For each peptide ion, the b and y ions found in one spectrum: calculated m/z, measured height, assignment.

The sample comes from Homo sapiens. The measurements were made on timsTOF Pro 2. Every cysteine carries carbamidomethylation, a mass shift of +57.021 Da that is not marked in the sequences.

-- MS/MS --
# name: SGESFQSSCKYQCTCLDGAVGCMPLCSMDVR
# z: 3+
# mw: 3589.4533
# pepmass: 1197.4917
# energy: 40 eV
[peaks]
[389.214 190] y3, [508.204 413] b5, [520.255 448] y4, [554.751 827] y9++, [607.287 172] y5, [767.317 172] y6, [962.387 999] b16++, [977.454 172] y8, [1083.930 172] b19++, [1108.495 758] y9,
[1133.464 620] b20++, [1161.975 723] b21++, [1241.990 190] b22++, [1268.525 568] y10, [1307.510 172] b23++, [1325.547 190] y11, [1389.574 172] b12, [1478.106 879] y25++, [1552.674 396] y14

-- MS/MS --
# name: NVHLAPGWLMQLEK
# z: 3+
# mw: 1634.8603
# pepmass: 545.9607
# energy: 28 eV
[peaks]
[276.155 89] y2, [324.673 201] y5++, [351.178 653] b3, [381.215 218] y6++, [389.239 395] y3, [438.230 491] b8++, [464.262 475] b4, [494.772 274] b9++, [517.298 467] y4, [535.299 556] b5,
[551.292 89] y9++, [648.339 999] y5, [689.373 89] b7, [761.416 250] y13++, [761.423 403] y6, [875.452 81] b8, [947.502 81] y7, [1004.523 379] y8

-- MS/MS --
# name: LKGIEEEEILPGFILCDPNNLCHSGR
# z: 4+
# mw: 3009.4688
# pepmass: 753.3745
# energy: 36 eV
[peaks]
[319.172 711] y3, [365.177 825] y6++, [400.213 379] b7++, [412.292 386] b4, [456.231 295] y4, [464.735 310] b8++, [527.746 999] y9++, [541.334 151] b5, [577.819 379] b10++, [585.259 303] y10++,
[616.262 318] y5, [665.275 340] y11++, [670.377 424] b6, [721.817 454] y12++, [728.390 106] b13++, [729.346 333] y6, [778.359 98] y13++, [843.389 295] y7, [851.893 189] y14++, [880.404 363] y15++,
[928.462 659] b8, [928.930 515] y16++, [957.432 265] y8, [1027.529 197] b18++, [1041.546 833] b9, [1054.485 371] y9, [1084.551 166] b19++, [1154.630 538] b10, [1169.512 91] y10, [1329.542 386] y11,
[1442.626 76] y12, [1555.710 174] y13

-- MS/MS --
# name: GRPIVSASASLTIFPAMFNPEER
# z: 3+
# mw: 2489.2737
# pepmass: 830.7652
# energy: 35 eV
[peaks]
[420.240 173] b9++, [424.267 247] b4, [463.756 351] b10++, [520.298 440] b11++, [523.335 297] b5, [530.257 406] y4, [545.753 777] y9++, [570.822 678] b12++, [610.367 114] b6, [619.287 579] y10++,
[627.364 376] b13++, [644.300 440] y5, [681.404 173] b7, [700.898 277] b14++, [726.353 228] y12++, [749.425 237] b15++, [768.436 114] b8, [791.368 391] y6, [839.473 252] b9, [850.464 203] b17++,
[922.409 124] y7, [923.998 54] b18++, [926.505 168] b10, [993.446 54] y8, [1039.589 104] b11, [1090.499 999] y9, [1090.556 119] y20++, [1140.637 119] b12, [1237.567 277] y10, [1253.721 321] b13,
[1350.651 218] y11, [1400.790 168] b14, [1451.699 124] y12

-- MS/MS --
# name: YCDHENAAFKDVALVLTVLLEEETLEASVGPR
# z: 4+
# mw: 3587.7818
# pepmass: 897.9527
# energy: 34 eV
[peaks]
[272.172 291] y2, [329.193 999] y3, [428.262 362] y4, [465.256 228] y9++, [515.294 810] y5, [529.777 205] y10++, [586.331 858] y6, [658.820 157] y12++, [715.362 338] y13++, [715.373 338] y7,
[761.325 87] b13++, [817.867 519] b14++, [819.273 401] b6, [828.457 157] y8, [867.401 417] b15++, [890.310 173] b7, [923.943 268] b16++, [929.505 275] y9, [974.467 189] b17++, [1024.001 425] b18++,
[1058.548 417] y10, [1080.543 87] b19++, [1108.415 118] b9, [1137.085 393] b20++, [1187.590 173] y11, [1201.607 197] b21++, [1236.510 79] b10, [1266.128 385] b22++, [1316.633 173] y12, [1330.649 212] b23++,
[1381.173 291] b24++, [1429.717 291] y13, [1437.715 330] b25++, [1502.236 102] b26++